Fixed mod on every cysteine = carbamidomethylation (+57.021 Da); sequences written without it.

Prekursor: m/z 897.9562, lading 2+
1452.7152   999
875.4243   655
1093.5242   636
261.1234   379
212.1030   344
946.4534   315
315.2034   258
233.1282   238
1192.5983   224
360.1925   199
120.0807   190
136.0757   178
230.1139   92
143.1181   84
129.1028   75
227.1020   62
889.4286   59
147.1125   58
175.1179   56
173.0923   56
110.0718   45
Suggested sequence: ATGIPYVFAPCIAVCR (65%); else ATGIPYVFAPCLAVCR (35%)
The I/L forms fit the peaks equally well.
Measured neutral mass: 1793.898 Da
What each peak is (top candidate):
* 1452.7152 = y12
* 875.4243 = y7
* 1093.5242 = y9
* 261.1234 = internal PY
* 212.1030 = b3-18
* 946.4534 = y8
* 233.1282 = internal PY-28
* 1192.5983 = y10
* 360.1925 = internal PYV
* 120.0807 = imm(F)
* 136.0757 = imm(Y)
* 230.1139 = b3
* 175.1179 = y1
* 173.0923 = b2

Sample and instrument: Sample from Solanum lycopersicum. Experimental condition: strain: Micro-Tom; material: stamens from 10 mm floral buds. The enzyme used for digestion was trypsin. Note that the instrument was Q Exactive.